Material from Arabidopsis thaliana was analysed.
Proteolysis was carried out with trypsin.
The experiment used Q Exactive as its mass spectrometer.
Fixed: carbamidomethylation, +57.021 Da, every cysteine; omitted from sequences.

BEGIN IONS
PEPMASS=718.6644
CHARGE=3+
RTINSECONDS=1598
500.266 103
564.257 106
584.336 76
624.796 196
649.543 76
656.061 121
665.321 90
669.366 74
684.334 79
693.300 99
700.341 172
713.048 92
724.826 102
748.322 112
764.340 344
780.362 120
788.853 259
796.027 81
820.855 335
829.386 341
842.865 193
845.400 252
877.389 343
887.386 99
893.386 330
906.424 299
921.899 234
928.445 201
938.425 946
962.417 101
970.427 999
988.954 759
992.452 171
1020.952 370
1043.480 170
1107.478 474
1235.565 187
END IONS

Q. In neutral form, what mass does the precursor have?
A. 2152.971 Da, found by subtracting 1.00728 from the m/z and multiplying the difference by 3.

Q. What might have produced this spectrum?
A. LTGEIEEM[+15.9949]KDVEAEM[+15.9949]NQR
ID confidence: high, 99%
Lower-ranked matches: none found

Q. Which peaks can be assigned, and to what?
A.
y_16^2+ 970.427
y_16-CH4SO^2+ 938.425
y_17-CH4SO^2+ 988.954
y_9 1107.478
y_17^2+ 1020.952
y_6 764.340
y_14^2+ 877.389
y_7-CH4SO 829.386
y_13^2+ 820.855
y_7 893.386
y_13-CH4SO^2+ 788.853
y_14-CH4SO^2+ 845.400
y_10 1235.565
y_6-CH4SO 700.341
y_8 992.452
y_9-CH4SO 1043.480
y_4 564.257
y_5 693.300

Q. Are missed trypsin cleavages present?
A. Cleavage was missed after K9, for a total of 1.